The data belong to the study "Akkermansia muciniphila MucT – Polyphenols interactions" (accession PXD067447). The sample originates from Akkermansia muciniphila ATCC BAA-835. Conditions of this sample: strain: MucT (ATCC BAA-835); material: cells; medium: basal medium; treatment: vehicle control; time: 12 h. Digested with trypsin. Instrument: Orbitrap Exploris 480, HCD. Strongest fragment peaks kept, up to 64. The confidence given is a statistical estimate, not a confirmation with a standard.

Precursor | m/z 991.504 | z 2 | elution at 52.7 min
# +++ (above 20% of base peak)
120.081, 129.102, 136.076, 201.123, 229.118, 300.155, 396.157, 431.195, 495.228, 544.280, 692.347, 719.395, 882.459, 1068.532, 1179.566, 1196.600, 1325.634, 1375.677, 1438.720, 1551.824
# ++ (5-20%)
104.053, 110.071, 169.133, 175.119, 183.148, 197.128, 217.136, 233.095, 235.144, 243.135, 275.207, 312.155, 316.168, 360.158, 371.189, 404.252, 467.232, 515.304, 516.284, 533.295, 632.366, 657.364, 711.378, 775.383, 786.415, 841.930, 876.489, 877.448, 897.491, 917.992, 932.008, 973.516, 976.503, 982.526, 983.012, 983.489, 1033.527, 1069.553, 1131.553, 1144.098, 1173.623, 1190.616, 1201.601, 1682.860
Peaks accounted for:
275.207  y2
404.252  y3
533.295  y4
632.366  y5
719.395  y6
882.459  y7
1068.532  y8
1196.600  y9
1325.634  y10
1438.720  y11
1551.824  y12
1682.860  y13
841.930  y13++
877.448  y14++
229.118  b2
300.155  b3
431.195  b4
544.280  b5
657.364  b6
786.415  b7
129.102  y1-H2O
1179.566  y9-NH3
201.123  a2
516.284  a5
243.135  internal LE
316.168  internal LAM
104.053  Imm-M
136.076  Imm-Y
Top candidate: DLAMLLEQWYSVEEKK
How sure: 99%
Chemical formula: C90H140N20O28S; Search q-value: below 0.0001
Likely co-fragmented peptide: TMYVIPFCMGPLDSPLAK (2+, m/z 991.99): b2 233.095, b3 396.157, b4 495.228, y11 1131.553, y13 1375.677